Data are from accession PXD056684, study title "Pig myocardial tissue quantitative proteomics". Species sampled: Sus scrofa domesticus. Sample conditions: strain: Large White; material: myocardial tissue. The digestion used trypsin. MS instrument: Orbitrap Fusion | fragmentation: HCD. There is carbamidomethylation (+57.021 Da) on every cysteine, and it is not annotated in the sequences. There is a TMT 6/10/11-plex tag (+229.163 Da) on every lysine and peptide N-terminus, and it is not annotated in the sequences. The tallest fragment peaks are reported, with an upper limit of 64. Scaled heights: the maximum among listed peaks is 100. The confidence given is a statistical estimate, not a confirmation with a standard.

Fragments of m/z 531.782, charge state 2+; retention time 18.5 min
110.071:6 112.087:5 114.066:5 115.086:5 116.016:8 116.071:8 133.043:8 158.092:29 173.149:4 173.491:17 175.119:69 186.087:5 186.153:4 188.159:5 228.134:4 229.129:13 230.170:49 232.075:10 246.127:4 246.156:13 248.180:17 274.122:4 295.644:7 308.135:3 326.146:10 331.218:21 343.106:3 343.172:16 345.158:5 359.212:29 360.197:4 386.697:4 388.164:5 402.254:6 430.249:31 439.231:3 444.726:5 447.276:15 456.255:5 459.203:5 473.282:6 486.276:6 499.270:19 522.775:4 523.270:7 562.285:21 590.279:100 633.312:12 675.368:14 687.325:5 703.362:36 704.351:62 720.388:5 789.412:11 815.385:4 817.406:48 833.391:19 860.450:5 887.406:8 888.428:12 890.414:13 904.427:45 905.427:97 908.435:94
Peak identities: 112.087 [Imm-R-NH3]; 133.043 [Imm-C(cam)]; 158.092 [y1-NH3]; 175.119 [y1]; 186.087 [int(NA)]; 228.134 [int(LN)]; 229.129 [y2-NH3]; 230.170 [cleaved tag]; 232.075 [int(AC)]; 246.127 [int(CL-CO)]; 246.156 [y2]; 274.122 [int(CL)]; 331.218 [a1]; 343.172 [y3-NH3]; 345.158 [int(ACL)]; 359.212 [b1]; 360.197 [y3]; 388.164 [int(CLN)]; 402.254 [a2]; 430.249 [b2]; 456.255 [y4-NH3]; 459.203 [int(ACLN)]; 473.282 [y4]; 522.775 [prec-H2O^2]; 523.270 [prec-NH3^2]; 562.285 [a3]; 590.279 [b3]; 633.312 [y5]; 675.368 [a4]; 687.325 [y6-NH3]; 703.362 [b4]; 704.351 [y6]; 789.412 [a5]; 817.406 [b5]
Ranked matches:
#1 EACLNAR: near certain
Calculated monoisotopic mass: 1061.5491 Da
Cleavages seen: 6 of 6
Precursor neutral mass: 1061.549 Da
Order not shown by the fragments: none